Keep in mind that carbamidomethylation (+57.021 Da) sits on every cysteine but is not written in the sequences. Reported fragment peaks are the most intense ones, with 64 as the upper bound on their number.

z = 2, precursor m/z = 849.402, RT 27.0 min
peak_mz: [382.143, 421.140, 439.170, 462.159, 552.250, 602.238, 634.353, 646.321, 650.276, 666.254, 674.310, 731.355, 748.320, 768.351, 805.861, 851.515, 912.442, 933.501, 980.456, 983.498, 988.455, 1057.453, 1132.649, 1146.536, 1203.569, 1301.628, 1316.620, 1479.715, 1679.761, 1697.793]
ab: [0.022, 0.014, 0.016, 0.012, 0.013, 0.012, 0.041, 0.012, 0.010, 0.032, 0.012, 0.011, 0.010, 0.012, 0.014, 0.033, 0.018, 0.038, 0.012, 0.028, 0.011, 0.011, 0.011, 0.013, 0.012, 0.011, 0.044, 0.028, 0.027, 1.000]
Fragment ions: 382.143 [b3], 552.250 [b5], 634.353 [y5], 768.351 [b7-H2O], 912.442 [y7], 1146.536 [y9], 1203.569 [y10], 1479.715 [y12], 1697.793 [p]
Possible sequences:
* SMYIGYAYDRETTK, highly likely, 90%
Modified residues: none | Molecular formula: C75H112N18O25S | Calculated mass: 1696.7767 Da | Explained intensity: 75% | Bonds covered: 6 of 13 | Protein match: Type IX secretion system membrane protein PorP/SprF (Fjoh_3951, A5FCV6) | Protein's organism: Flavobacterium johnsoniae

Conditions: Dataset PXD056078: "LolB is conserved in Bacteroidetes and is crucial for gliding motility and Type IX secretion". Source species: Flavobacterium johnsoniae. Protease for the digest: trypsin. Source instrument: timsTOF Pro.